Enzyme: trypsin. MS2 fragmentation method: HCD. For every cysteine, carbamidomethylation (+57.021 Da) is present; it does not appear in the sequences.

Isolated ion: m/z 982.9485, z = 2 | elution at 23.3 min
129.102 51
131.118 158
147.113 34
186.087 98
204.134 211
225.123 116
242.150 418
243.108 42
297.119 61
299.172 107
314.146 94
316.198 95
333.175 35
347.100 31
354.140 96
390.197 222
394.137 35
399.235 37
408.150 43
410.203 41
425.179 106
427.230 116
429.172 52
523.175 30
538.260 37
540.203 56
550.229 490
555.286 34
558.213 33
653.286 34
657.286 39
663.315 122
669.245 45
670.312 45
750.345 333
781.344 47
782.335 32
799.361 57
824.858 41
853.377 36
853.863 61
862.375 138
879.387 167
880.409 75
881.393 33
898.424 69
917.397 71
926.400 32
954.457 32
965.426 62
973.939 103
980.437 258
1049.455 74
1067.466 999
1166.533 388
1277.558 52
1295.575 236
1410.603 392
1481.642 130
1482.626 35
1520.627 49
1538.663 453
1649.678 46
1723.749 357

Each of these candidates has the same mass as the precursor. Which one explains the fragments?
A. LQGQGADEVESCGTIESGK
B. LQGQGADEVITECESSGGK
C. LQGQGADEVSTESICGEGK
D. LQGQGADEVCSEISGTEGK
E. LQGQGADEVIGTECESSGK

C: LQGQGADEVSTESICGEGK. The b and y ion matches total 18 for A, 18 for B, 25 for C, 19 for D and 18 for E.

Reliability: 99%
Annotated peaks: 129.102 y1-H2O, 147.113 y1, 186.087 internal-QG, 204.134 y2, 225.123 b2-NH3, 242.150 b2, 243.108 internal-GQG, 299.172 b3, 314.146 internal-QGQ, 333.175 y3, 347.100 internal-CGE, 390.197 y4, 399.235 a4, 410.203 b4-NH3, 427.230 b4, 538.260 b6-NH3, 550.229 y5, 555.286 b6, 653.286 b7-NH3, 663.315 y6, 670.312 b7, 750.345 y7, 781.344 b8-H2O, 782.335 b8-NH3, 799.361 b8, 824.858 y16-H2O²⁺, 853.377 y17-H2O²⁺, 853.863 y17-NH3²⁺, 862.375 y17²⁺, 879.387 y8, 880.409 b9-H2O, 881.393 b9-NH3, 898.424 b9, 917.397 y18-H2O²⁺, 926.400 y18²⁺, 973.939 p-H2O²⁺, 980.437 y9, 1049.455 y10-H2O, 1067.466 y10, 1166.533 y11, 1277.558 y12-H2O, 1295.575 y12, 1410.603 y13, 1481.642 y14, 1538.663 y15, 1723.749 y17